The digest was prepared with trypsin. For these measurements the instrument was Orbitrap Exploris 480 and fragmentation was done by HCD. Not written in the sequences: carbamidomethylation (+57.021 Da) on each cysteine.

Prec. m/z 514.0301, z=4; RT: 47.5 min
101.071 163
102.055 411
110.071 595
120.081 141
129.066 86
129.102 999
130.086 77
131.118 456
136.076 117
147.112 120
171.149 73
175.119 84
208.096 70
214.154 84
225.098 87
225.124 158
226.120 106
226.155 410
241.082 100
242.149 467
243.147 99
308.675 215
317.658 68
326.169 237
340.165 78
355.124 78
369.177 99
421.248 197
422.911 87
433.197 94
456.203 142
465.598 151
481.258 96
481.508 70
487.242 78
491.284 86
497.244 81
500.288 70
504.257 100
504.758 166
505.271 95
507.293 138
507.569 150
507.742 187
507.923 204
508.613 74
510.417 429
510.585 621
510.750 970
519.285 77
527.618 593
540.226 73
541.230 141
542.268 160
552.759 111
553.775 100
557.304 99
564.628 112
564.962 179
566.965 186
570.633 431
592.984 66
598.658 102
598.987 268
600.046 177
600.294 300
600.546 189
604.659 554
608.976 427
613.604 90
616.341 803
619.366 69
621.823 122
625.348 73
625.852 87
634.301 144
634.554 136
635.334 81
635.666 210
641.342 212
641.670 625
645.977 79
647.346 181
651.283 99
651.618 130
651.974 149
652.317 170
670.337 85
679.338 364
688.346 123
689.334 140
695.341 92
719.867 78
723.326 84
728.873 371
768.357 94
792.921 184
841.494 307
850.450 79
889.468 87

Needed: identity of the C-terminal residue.
Arginine (R)

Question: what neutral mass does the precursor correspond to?
The neutral mass is 2052.091 Da, from (m/z − 1.00728) × 4.

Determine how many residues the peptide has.
19 residues in total.

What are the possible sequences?
1. LQLNKVDENGTPKPSSLGR (confidence 99%)

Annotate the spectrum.
616.341	y6
604.659	y17+++
242.149	b2
102.055	E immonium
728.873	y14++
679.338	y13++
841.494	y8
308.675	y6++
421.248	y8++
566.965	y16+++
792.921	y15++
647.346	y18+++
101.071	Q immonium
225.124	b2-NH3
621.823	y12++
557.304	y11++
670.337	y13-H2O++
175.119	y1
214.154	a2
719.867	y14-H2O++
519.285	y5
500.288	y10++

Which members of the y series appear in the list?
y1, y5, y6, y8, y10, y11, y12, y13, y14, y15, y16, y17 and y18.

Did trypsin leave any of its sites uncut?
The number of missed sites is 1: after K5.

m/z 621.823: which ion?
You are looking at y12++ at m/z 621.823, which corresponds to the last 12 residues (ENGTPKPSSLGR), charge 2+.

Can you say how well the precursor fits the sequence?
Referenced to the computed m/z of 514.0314, the error is -2.5 ppm.